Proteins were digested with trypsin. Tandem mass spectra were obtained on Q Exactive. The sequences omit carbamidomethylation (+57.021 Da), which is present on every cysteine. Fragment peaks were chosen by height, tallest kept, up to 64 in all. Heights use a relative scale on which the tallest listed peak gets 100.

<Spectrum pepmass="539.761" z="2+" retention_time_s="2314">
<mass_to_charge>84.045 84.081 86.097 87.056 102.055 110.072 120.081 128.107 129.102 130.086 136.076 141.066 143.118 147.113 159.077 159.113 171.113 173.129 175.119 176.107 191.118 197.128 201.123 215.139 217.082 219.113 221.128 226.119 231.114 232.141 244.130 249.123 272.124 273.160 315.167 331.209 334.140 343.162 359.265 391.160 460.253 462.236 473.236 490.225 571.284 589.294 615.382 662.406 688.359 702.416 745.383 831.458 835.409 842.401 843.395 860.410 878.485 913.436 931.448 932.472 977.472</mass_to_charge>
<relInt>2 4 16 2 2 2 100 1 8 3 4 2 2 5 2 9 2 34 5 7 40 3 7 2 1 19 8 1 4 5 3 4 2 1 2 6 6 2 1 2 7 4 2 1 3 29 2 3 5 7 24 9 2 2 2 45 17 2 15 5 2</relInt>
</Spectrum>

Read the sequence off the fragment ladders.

Precursor m/z = 539.761, charge = 2+, neutral mass = 1077.507 Da.

y fragments, read from the C-terminus, starting with one water and one proton (19.018):
y1 175.119: +156.101 = R
y2 232.141: +57.022 = G
y3 331.209: +99.068 = V
y4 460.253: +129.044 = E
y5 589.294: +129.041 = E
y6 688.359: +99.065 = V
y7 745.383: +57.024 = G
y8 860.410: +115.027 = D
y9 931.448: +71.038 = A
Last y ion to whole peptide (MH+): 147.07 = F

Beginning at a proton (1.007), read the b ions from the N-terminus:
b2 219.113: +218.106 = a gap consistent with A + F
b3 334.140: +115.027 = D
b4 391.160: +57.020 = G
b5 490.225: +99.065 = V

The matching sequence is FADGVEEVGR, which has a calculated mass of 1077.509 Da.

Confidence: 0.99
Peak identities: 84.045 -> imm. E-H2O, 102.055 -> imm. E, 120.081 -> imm. F, 175.119 -> y1, 191.118 -> a2, 219.113 -> b2, 232.141 -> y2, 272.124 -> internal DGV, 331.209 -> y3, 334.140 -> b3, 343.162 -> internal ADGV, 391.160 -> b4, 460.253 -> y4, 462.236 -> a5, 490.225 -> b5, 571.284 -> y5-H2O, 589.294 -> y5, 688.359 -> y6, 745.383 -> y7, 842.401 -> y8-H2O, 860.410 -> y8, 913.436 -> y9-H2O, 931.448 -> y9